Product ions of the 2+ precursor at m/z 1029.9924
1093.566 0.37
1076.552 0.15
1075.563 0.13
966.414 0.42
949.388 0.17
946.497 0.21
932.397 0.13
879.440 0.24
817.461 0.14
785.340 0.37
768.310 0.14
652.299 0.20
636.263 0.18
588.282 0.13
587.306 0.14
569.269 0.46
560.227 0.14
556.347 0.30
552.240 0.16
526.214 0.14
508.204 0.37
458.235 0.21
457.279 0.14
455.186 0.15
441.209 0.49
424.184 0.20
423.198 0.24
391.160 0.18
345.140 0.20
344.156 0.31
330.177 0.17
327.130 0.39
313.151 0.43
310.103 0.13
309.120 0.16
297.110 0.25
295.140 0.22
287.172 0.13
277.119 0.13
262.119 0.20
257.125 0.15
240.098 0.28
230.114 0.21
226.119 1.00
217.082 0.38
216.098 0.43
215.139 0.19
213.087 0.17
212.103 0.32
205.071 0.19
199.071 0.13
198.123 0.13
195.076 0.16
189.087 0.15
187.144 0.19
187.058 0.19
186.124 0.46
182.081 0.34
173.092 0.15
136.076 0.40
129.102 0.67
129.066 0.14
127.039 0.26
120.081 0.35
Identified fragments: 441.21 is int(PQSQ), 569.27 is int(PQSQQ), 313.15 is int(PQS), 966.41 is y8, 136.08 is imm Y, 327.13 is int(QTD-H2O), 1093.57 is b10, 508.20 is y4-H2O, 120.08 is imm F, 182.08 is y1, 344.16 is int(QSQ), 556.35 is b6, 297.11 is y2, 295.14 is int(PQS-H2O), 946.50 is b9, 345.14 is int(QTD), 424.18 is int(FEF), 215.14 is b2, 187.14 is a2, 391.16 is int(NFE), 636.26 is y5-H2O, 949.39 is y8-NH3, 1076.55 is b10-NH3, 457.28 is b5, 817.46 is b8, 587.31 is b11-NH3^2, 526.21 is y4, 1075.56 is b10-H2O, 287.17 is int(TGK)
Leading candidate: LTGKGVNFEFPQSQQTDY
Conf.: 99%
Modified residues: none
Elemental formula: C92H135N23O31
Theoretical neutral mass: 2057.9694 Da
Mass error: +0.4 ppm
Intensity explained: 47%
Cleavages seen: 9 of 17
Source protein: 40S ribosomal protein S7 (AA0117_g4813, A0A177DCQ1)
Precursor neutral mass: 2057.970 Da
Order taken from the database: L1-T2, G3-G5, N7-F8, P11-Q14, Q15-T16

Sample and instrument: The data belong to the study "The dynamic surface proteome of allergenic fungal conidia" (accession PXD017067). Experimental condition: organism: Alternaria alternata; material: resting conidia. Digestion protease: trypsin. Mass spectrometer used: Q Exactive.